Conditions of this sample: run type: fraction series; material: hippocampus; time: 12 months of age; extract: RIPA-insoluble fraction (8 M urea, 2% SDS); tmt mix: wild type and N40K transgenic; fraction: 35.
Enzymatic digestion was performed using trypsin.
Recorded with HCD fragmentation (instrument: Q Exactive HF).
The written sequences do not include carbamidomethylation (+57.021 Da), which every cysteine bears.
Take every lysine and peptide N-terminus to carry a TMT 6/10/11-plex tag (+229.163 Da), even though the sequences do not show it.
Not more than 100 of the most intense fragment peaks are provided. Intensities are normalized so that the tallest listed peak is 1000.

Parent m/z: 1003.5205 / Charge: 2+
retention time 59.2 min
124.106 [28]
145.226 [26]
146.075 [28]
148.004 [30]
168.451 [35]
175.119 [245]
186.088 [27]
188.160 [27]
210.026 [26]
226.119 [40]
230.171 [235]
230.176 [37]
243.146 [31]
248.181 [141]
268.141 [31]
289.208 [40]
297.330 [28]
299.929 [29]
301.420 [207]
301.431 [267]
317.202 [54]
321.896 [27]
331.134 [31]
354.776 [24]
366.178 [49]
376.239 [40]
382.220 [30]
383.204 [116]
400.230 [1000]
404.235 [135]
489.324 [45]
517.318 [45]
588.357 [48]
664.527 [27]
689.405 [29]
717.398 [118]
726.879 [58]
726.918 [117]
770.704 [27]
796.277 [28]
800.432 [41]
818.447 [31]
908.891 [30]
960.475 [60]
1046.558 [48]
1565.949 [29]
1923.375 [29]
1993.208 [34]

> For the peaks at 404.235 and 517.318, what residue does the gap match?
The difference is 113.083, which corresponds to leucine or isoleucine (L/I), residue mass 113.084.

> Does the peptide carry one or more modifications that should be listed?
No modification to report.

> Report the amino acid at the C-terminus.
R = arginine.

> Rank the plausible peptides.
SSLAETLDSTGSLDPQR (99%)

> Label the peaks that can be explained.
| m/z | ion |
|---|---|
| 175.12 | y1 |
| 400.23 | y3 |
| 960.48 | y9 |
| 317.20 | b1 |
| 404.24 | b2 |
| 517.32 | b3 |
| 588.36 | b4 |
| 717.40 | b5 |
| 818.45 | b6 |
| 1046.56 | b8 |
| 382.22 | y3-H2O |
| 383.20 | y3-NH3 |
| 800.43 | b6-H2O |
| 289.21 | a1 |
| 376.24 | a2 |
| 489.32 | a3 |
| 689.41 | a5 |
| 226.12 | PQ internal |
| 230.17 | whole tag |

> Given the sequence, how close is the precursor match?
Calculated m/z: 1003.5156; error: +4.9 ppm.